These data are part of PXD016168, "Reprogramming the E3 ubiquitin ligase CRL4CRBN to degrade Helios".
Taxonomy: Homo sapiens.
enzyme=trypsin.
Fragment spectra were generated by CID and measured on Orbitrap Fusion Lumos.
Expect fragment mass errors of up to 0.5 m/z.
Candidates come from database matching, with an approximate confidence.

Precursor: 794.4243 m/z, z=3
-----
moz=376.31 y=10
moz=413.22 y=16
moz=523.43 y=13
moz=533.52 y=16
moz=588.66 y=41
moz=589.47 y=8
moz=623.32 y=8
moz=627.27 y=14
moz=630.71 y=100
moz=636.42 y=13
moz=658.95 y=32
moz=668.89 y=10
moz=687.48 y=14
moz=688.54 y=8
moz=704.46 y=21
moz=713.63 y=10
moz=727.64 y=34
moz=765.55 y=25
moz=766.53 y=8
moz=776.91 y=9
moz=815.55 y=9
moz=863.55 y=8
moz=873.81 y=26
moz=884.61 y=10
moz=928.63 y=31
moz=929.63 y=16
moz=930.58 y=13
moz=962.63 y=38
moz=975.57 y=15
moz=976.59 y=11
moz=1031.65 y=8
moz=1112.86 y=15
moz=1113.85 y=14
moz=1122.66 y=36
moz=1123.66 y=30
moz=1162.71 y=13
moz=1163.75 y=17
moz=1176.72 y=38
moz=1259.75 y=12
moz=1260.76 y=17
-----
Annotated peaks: 630.71 y8^2+ | 1122.66 b7 | 727.64 b10^2+ | 658.95 b9^2+ | 928.63 y5 | 1123.66 b7 M+1 | 873.81 b12^2+ | 765.55 y4 | 533.52 y6^2+ | 929.63 y5 M+1 | 975.57 b6 | 687.48 b4 | 636.42 y3 | 523.43 y2 | 1162.71 y7 | 1259.75 y8 | 976.59 b6 M+1 | 376.31 y1 | 815.55 b5 | 766.53 y4 M+1 | 688.54 b4 M+1
Top hit: [+229.1629]-NLMVQC[+57.0215]FPPHYEIFK[+229.1629]
How sure: high
Calculated monoisotopic mass: 2380.2478 Da
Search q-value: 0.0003
Organism: Homo sapiens
Precursor neutral mass: 2380.251 Da
Order taken from the database: N1-V4